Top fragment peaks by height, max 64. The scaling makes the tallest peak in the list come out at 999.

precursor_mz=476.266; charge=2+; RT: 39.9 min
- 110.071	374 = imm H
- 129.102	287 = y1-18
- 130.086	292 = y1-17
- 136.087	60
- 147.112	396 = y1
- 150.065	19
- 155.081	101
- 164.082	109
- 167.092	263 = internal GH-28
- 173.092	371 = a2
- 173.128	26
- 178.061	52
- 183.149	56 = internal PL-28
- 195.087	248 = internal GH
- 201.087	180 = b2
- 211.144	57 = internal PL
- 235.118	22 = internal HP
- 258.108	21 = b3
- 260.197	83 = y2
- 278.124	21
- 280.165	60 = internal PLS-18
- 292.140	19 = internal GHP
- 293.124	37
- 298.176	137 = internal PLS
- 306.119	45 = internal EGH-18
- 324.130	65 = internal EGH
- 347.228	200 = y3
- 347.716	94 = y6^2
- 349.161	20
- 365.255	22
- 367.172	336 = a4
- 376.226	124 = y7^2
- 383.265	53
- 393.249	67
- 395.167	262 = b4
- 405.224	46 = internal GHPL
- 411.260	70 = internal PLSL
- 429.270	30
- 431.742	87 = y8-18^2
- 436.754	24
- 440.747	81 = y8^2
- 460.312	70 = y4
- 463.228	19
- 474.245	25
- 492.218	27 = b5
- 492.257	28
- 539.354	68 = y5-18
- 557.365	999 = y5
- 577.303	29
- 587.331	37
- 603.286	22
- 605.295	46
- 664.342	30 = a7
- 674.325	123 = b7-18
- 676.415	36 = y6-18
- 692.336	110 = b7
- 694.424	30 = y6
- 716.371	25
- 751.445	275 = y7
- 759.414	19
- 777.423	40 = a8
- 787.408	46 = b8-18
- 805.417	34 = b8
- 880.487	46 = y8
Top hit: AEGHPLSLK (prob. 99%)
PTMs: none | Elemental formula: C42H70N12O13 | Calculated monoisotopic mass: 950.5185 Da | Matched intensity: 87% | Neutral mass: 950.517 Da

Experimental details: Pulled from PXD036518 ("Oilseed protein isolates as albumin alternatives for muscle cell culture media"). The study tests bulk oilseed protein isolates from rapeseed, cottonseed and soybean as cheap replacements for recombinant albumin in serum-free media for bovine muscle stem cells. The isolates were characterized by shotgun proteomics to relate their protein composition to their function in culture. Sample conditions: organism: Glycine max; material: soybean protein isolate; extract: alkaline extraction, acid precipitation, soluble at pH 7.2, ultrafiltration 3 kDa. Digestion of the proteins employed trypsin. Spectra were recorded on Orbitrap Exploris 480 using HCD fragmentation.